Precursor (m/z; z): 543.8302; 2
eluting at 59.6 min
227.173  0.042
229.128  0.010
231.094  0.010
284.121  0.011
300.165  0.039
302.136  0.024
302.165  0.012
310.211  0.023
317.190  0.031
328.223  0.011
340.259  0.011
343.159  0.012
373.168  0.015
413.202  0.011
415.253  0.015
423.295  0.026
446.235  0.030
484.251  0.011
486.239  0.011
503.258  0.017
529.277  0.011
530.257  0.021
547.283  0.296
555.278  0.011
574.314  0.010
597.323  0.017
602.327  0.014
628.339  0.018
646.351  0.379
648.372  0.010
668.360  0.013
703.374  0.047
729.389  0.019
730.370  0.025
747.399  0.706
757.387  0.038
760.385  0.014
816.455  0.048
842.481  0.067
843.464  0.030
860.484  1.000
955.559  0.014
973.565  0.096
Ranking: {"IILTVTEAAR": 0.99}
Mods: none
Calculated monoisotopic mass: 1085.6445 Da
Share of listed intensity explained: 91%
Protein: Heat shock protein 78, mitochondrial (hsp78, O74402)
Organism: Schizosaccharomyces pombe
Neutral mass: 1085.646 Da
Order not shown by the fragments: A8-R10
Peak identities:
860.48: y8
747.40: y7
646.35: y6
547.28: y5
973.57: y9
842.48: y8-H2O
227.17: b2
300.17: y3-NH3
317.19: y3
446.24: y4
843.46: y8-NH3
423.30: b4-H2O
730.37: y7-NH3
302.14: int. TEA
310.21: int. ILT-H2O
530.26: y5-NH3
729.39: y7-H2O
628.34: y6-H2O
373.17: int. TEAA
415.25: int. LTVT
955.56: y9-H2O
284.12: int. TEA-H2O
328.22: int. ILT
340.26: b3
529.28: y5-H2O
229.13: y2-NH3

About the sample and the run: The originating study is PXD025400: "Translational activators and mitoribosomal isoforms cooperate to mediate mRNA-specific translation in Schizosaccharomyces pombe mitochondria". Derived from Schizosaccharomyces pombe 927. Sample conditions: material: mitochondria; extract: anti-cMyc immunoprecipitate. Proteins were subjected to digestion with trypsin. Data acquired on timsTOF Pro.